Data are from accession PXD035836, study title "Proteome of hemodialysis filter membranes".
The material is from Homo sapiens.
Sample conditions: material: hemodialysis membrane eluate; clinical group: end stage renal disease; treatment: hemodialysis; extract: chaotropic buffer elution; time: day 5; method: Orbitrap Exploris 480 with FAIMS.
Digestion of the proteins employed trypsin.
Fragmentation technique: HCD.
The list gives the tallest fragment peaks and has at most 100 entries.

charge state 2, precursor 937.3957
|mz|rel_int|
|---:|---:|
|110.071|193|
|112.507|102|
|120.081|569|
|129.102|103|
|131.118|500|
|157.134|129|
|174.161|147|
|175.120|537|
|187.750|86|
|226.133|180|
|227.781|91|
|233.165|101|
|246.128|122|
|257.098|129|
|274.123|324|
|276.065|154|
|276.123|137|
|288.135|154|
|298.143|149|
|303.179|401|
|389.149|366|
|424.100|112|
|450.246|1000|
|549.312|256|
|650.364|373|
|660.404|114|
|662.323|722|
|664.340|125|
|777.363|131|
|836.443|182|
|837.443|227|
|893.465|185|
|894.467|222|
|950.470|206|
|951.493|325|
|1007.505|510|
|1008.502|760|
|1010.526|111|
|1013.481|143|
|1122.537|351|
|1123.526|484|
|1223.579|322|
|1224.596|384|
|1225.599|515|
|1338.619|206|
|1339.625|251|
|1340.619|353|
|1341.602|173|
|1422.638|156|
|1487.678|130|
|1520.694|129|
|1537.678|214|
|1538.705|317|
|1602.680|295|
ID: LC(cam)DM(ox)DTDGGGWTVFQR
Conf.: very high, 99%
Theoretical neutral mass: 1872.7771 Da
Precursor error: -0.1 ppm
Backbone bonds with an ion: 13 of 15
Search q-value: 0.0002
Precursor neutral mass: 1872.777 Da
Specificity: one end was not made by the enzyme
Explained peaks: 120.081 is Imm-F, 175.120 is y1, 246.128 is a2, 274.123 is b2, 276.065 is internal C(cam)D, 288.135 is internal WT, 303.179 is y2, 389.149 is b3, 450.246 is y3, 549.312 is y4, 650.364 is y5, 836.443 is y6, 893.465 is y7, 1007.505 is y9, 1122.537 is y10, 1223.579 is y11, 1338.619 is y12, 1339.625 is y12 M+1, 1340.619 is y12 M+2